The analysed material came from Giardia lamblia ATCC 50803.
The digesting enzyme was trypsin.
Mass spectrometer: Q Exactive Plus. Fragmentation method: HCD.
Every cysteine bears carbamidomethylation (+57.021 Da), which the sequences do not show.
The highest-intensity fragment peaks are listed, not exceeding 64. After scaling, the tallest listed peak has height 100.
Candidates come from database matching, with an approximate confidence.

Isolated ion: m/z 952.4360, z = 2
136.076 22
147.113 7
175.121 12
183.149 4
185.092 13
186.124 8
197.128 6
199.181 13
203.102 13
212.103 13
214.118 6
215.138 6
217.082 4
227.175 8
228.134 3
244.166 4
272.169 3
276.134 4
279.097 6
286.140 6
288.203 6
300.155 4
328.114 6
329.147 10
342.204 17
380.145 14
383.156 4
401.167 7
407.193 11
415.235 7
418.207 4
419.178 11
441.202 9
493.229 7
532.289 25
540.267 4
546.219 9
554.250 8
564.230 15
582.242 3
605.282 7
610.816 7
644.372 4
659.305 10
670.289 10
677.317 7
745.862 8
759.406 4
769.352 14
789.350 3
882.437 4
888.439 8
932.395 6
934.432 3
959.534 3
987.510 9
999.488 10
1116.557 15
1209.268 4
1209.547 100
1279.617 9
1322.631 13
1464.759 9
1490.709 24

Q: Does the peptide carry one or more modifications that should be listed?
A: The answer is no.

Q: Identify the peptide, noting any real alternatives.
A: TTTDYLPDDIVNDYMK
How sure: 99%

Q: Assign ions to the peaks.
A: y1 147.113; y5 670.289; y6 769.352; y7 882.437; y10 1209.547; y10^2 605.282; y11 1322.631; b2 203.102; b4 419.178; b5 582.242; b2-H2O 185.092; b3-H2O 286.140; b4-H2O 401.167; b5-H2O 564.230; b6-H2O 677.317; a5 554.250; int. PDD 328.114; int. VND 329.147; int. TDY 380.145; int. LPDD 441.202; int. TDYL 493.229; int. PDDIV 540.267; immonium Y 136.076

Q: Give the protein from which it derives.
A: Dipeptidyl peptidase 3 (GL50803_003822, A8BTV2, Giardia intestinalis), residues 415 to 430.

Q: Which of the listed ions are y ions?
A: y1, y5, y6, y7, y10 and y11.

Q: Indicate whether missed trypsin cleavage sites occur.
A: None were missed.